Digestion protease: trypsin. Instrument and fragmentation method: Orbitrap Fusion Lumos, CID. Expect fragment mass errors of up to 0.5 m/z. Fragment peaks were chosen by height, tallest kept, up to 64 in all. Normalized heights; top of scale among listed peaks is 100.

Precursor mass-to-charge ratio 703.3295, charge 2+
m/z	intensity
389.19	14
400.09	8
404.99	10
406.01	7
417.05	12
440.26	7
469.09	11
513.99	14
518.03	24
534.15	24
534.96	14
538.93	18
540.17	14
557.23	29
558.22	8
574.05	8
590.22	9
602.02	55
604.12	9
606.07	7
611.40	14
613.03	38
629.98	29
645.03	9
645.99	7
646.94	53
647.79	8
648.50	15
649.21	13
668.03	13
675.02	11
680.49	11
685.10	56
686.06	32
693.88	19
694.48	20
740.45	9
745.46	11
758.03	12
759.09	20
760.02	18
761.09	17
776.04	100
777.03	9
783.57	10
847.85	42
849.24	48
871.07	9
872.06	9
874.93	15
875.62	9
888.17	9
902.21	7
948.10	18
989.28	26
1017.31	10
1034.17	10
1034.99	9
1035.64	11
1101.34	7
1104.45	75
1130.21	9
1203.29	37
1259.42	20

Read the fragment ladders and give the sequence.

At charge 2+, a precursor m/z of 703.3295 gives a neutral mass of 1404.644 Da.

y-ion ladder, read starting at the C-terminus, from H2O plus a proton (19.018):
y(n) 518.03: +499.01 = residues left unassigned
y(n) 646.94: +128.91 = E
y(n) 776.04: +129.10 = E
y(n) 989.28: +213.24 = possibly G + R, or N + V
y(n) 1104.45: +115.17 = D
y(n) 1203.29: +98.84 = V
Delta mass, final y ion to intact peptide (MH+): 202.36 = possibly A + M, or D + S, or T + T

b ions: N-terminus first, starting mass one proton (1.007):
b(n) 417.05: +416.04 = residues left unassigned
b(n) 629.98: +212.93 = possibly G + R, or N + V
b(n) 759.09: +129.11 = E
b(n) 888.17: +129.08 = E
b(n) 1017.31: +129.14 = E
b(n) 1130.21: +112.90 = L/I
b(n) 1259.42: +129.21 = E
From the last b ion to the whole peptide (MH+, less water): 128.22 = K/Q

Combined: {202.36}VD{212.93}EEELE(K/Q). These steps give only the mass of each gap. Each L may be isoleucine.

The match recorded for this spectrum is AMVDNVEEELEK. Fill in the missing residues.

AM accounts for the 202.36 gap (calc. 202.078).
NV accounts for the 212.93 gap (calc. 213.111).
Its calculated mass is 1404.644 Da, and the precursor gives 1404.644.

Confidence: 0.99
Assigned peaks: [(417.05, "b4"), (513.99, "b5-NH3"), (518.03, "y4"), (602.02, "y10^2+"), (613.03, "b6-NH3"), (629.98, "b6"), (646.94, "y5"), (647.79, "y5 M+1"), (759.09, "b7"), (776.04, "y6"), (777.03, "y6 M+1"), (871.07, "b8-NH3"), (888.17, "b8"), (989.28, "y8"), (1017.31, "b9"), (1104.45, "y9"), (1130.21, "b10"), (1203.29, "y10"), (1259.42, "b11")]